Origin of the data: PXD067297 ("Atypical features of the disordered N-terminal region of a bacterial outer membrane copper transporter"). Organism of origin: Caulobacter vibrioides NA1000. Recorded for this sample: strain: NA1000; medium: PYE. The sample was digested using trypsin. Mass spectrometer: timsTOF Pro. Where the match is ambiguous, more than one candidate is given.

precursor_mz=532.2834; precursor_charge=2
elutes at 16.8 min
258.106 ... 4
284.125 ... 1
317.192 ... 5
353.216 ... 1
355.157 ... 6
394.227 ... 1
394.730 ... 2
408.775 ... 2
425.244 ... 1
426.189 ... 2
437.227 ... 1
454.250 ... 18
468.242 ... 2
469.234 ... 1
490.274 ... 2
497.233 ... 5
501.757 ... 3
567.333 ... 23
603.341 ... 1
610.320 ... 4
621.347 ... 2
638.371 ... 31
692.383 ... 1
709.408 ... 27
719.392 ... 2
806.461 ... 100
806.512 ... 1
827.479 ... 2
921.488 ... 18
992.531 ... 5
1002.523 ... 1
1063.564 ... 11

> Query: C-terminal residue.
That is arginine (R).

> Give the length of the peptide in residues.
A total of 11 residues.

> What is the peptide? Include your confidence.
AADPAALHAAR
Match probability: 0.99
Not ruled out: none in contention

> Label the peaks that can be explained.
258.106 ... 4 b3
284.125 ... 1 internal ADP
317.192 ... 5 y3
353.216 ... 1 internal PAAL
355.157 ... 6 b4
394.227 ... 1 ?
394.730 ... 2 ?
408.775 ... 2 ?
425.244 ... 1 ?
426.189 ... 2 ?
437.227 ... 1 y4-NH3
454.250 ... 18 y4
468.242 ... 2 ?
469.234 ... 1 ?
490.274 ... 2 internal PAALH
497.233 ... 5 b6
501.757 ... 3 ?
567.333 ... 23 y5
603.341 ... 1 ?
610.320 ... 4 b7
621.347 ... 2 y6-NH3
638.371 ... 31 y6
692.383 ... 1 y7-NH3
709.408 ... 27 y7
719.392 ... 2 ?
806.461 ... 100 y8
806.512 ... 1 ?
827.479 ... 2 ?
921.488 ... 18 y9
992.531 ... 5 y10
1002.523 ... 1 ?
1063.564 ... 11 prec

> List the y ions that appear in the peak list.
y3, y4, y5, y6, y7, y8, y9 and y10.

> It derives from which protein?
Aminopeptidase N (pepN, P37893), residues 623 to 633.

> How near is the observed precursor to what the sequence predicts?
The calculated value is m/z 532.2858, and the resulting error is -4.5 ppm.

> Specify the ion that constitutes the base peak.
The signal at m/z 806.461 corresponds to y8, namely the last 8 residues (PAALHAAR), charge 1+.